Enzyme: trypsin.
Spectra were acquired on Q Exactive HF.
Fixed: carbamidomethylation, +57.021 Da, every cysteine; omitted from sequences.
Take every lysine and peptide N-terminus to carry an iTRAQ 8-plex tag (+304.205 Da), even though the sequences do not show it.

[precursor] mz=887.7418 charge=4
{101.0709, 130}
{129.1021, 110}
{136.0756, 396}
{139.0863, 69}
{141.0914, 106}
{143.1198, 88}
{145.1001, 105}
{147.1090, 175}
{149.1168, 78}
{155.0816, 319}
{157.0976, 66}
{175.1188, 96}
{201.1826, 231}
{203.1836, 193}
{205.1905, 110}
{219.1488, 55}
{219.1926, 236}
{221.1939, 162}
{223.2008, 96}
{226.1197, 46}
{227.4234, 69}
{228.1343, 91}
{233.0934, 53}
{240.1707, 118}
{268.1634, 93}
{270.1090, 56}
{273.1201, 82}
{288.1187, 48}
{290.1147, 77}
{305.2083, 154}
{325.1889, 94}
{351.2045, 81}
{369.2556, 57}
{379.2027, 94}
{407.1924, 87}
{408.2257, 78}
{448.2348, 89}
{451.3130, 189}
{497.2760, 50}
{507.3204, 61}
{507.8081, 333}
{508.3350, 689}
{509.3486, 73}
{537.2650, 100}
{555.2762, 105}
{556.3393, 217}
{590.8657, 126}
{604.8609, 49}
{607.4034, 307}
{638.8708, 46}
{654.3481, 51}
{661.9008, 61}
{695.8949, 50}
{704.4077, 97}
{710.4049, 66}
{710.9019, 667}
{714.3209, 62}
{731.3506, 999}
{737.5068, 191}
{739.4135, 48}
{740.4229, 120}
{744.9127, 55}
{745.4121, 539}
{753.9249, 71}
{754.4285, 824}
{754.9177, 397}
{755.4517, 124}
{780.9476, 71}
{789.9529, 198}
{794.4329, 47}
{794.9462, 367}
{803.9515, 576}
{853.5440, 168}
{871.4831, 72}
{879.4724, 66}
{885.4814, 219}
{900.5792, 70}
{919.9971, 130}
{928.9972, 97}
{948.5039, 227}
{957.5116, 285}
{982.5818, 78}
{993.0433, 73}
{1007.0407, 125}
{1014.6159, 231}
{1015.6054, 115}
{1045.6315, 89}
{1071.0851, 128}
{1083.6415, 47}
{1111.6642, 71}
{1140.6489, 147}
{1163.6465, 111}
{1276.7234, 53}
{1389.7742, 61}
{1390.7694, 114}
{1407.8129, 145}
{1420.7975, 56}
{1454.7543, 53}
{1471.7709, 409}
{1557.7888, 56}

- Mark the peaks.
  754.4285 is b9^2; 508.3350 is y2; 710.9019 is b8^2; 803.9515 is b10^2; 745.4121 is b9-H2O^2; 136.0756 is Imm-Y; 794.9462 is b10-H2O^2; 507.8081 is b4^2; 155.0816 is internal-GP; 607.4034 is y3; 957.5116 is b13^2; 1014.6159 is b4; 948.5039 is b13-H2O^2; 885.4814 is b11^2; 556.3393 is b5^2; 737.5068 is b1; 451.3130 is y1; 853.5440 is y5; 305.2083 is intact tag; 1140.6489 is y8; 1407.8129 is y11; 101.0709 is Imm-Q; 919.9971 is b12-H2O^2; 1071.0851 is b15^2; 1007.0407 is b14^2; 1390.7694 is y11-NH3; 129.1021 is internal-GV-CO; 555.2762 is internal-PGIGTE; 704.4077 is y11^2; 928.9972 is b12^2; 268.1634 is internal-PGI; 228.1343 is internal-VQ; 407.1924 is internal-PPPD; 982.5818 is y6; 1111.6642 is b5; 900.5792 is b2; 157.0976 is internal-GV; 1389.7742 is y11-H2O; 369.2556 is b1^2; 1420.7975 is b8; 270.1090 is internal-GTE-H2O; 695.8949 is y11-NH3^2; 604.8609 is b6^2; 288.1187 is internal-GTE; 1083.6415 is y7; 226.1197 is internal-QP

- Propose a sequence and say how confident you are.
  KYGGPPPDSVYSGVQPGIGTEVFVGK [very high, 99%]

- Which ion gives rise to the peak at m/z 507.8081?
  m/z 507.8081 is labelled b4^2, which refers to the first 4 residues (KYGG), charge 2+.

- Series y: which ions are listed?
  y1, y2, y3, y5, y6, y7, y8 and y11.

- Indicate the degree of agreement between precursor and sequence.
  The m/z calculates to 887.7445, so the error is -3.1 ppm.